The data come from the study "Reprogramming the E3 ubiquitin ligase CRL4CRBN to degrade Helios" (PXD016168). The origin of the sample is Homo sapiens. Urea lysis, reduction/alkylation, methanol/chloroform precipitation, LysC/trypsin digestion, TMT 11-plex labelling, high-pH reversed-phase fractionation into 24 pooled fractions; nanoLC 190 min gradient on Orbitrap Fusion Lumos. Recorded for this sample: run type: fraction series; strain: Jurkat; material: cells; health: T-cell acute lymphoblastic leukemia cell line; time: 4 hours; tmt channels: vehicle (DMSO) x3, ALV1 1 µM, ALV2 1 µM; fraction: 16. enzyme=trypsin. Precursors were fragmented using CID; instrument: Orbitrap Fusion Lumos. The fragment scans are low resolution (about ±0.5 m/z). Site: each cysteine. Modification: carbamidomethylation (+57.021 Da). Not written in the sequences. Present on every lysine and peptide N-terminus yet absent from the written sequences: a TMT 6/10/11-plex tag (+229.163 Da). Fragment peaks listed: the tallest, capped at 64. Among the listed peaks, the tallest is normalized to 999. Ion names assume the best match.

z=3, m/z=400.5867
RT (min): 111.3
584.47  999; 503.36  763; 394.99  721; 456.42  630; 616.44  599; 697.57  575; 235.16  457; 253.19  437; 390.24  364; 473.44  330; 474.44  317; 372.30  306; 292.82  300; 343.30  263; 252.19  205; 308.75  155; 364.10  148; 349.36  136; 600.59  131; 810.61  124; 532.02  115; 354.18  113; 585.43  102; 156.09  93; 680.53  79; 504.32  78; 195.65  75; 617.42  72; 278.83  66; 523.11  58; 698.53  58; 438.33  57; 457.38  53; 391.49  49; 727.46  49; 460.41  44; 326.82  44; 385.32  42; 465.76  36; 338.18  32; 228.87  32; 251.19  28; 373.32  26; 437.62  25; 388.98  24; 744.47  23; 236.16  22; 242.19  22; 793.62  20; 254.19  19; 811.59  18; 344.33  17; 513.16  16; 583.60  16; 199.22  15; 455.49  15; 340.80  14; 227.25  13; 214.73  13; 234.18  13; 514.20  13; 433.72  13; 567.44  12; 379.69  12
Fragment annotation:
584.47	b3
503.36	y4
394.99	parent-18(3+)
456.42	b2
616.44	y5
697.57	b4
235.16	y2-18
253.19	y2
390.24	y3
372.30	y3-18 or y6(2+)
343.30	b1
252.19	y4(2+)
308.75	y5(2+)
349.36	b4(2+)
810.61	b5
585.43	b3+i
156.09	y1
680.53	b4-17
504.32	y4+i
195.65	y3(2+)
617.42	y5+i
523.11	b7(2+)
698.53	b4+i
438.33	b2-18
457.38	b2+i
727.46	y6-17
744.47	y6
793.62	b5-17
811.59	b5+i
ID: ILQLLHPH (prob. 99%)
Modifications: only the fixed ones; Molecular formula: C54[13C]4H95N14[15N]O12; Precursor error: -0.5 ppm; Matched intensity: 78%; Cleavages seen: 7 of 7; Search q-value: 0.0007; Source protein: Microprocessor complex subunit DGCR8 (DGCR8, Q8WYQ5); Residues: 680-687; Species: Homo sapiens; Observed mass: 1198.738 Da; Peptide ends: one end was not made by the enzyme